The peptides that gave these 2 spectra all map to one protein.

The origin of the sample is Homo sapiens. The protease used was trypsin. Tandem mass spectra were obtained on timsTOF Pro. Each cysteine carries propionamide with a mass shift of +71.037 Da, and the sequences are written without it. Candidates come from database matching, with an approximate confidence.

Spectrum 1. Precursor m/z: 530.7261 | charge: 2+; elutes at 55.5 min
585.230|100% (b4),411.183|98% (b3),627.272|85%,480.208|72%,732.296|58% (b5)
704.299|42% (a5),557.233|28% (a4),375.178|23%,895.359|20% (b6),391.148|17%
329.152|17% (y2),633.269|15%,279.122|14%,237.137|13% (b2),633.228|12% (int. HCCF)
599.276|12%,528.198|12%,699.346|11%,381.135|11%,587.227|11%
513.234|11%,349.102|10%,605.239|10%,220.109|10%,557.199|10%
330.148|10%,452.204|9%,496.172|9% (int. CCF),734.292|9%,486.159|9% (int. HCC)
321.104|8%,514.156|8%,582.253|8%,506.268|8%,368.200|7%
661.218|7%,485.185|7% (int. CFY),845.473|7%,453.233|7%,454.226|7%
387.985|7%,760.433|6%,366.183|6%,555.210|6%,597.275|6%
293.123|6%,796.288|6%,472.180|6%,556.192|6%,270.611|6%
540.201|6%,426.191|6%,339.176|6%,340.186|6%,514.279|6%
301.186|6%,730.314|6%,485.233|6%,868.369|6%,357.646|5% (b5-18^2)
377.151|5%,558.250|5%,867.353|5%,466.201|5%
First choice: VHCCFYF
How sure: 0.95
Other contenders: none in contention

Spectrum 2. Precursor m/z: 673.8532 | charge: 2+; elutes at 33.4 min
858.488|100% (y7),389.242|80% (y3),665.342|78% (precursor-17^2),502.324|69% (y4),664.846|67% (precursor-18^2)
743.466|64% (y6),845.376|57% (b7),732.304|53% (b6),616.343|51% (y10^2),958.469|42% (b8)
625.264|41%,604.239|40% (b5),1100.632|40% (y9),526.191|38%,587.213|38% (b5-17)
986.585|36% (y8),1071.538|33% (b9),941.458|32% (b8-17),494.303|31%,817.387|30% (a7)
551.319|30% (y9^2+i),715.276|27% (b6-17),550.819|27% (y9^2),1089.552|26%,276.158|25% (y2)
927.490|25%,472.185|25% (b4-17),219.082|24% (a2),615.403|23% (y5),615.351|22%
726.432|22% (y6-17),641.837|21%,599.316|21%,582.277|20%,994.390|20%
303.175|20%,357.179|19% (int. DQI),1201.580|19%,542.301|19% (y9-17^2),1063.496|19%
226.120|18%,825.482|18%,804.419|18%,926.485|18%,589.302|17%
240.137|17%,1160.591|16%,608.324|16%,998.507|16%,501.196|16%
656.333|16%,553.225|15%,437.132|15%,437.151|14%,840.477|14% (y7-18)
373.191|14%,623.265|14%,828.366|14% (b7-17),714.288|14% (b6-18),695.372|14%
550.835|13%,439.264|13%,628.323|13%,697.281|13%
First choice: DMNKDQILLEK
How sure: 0.99
Other contenders: none in contention

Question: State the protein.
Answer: Septin-2 (SEPTIN2, Q15019).

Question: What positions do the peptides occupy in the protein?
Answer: VHCCFYF (146-152), DMNKDQILLEK (315-325).

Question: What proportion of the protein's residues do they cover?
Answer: Sequence coverage is 5% (18 of 361 residues).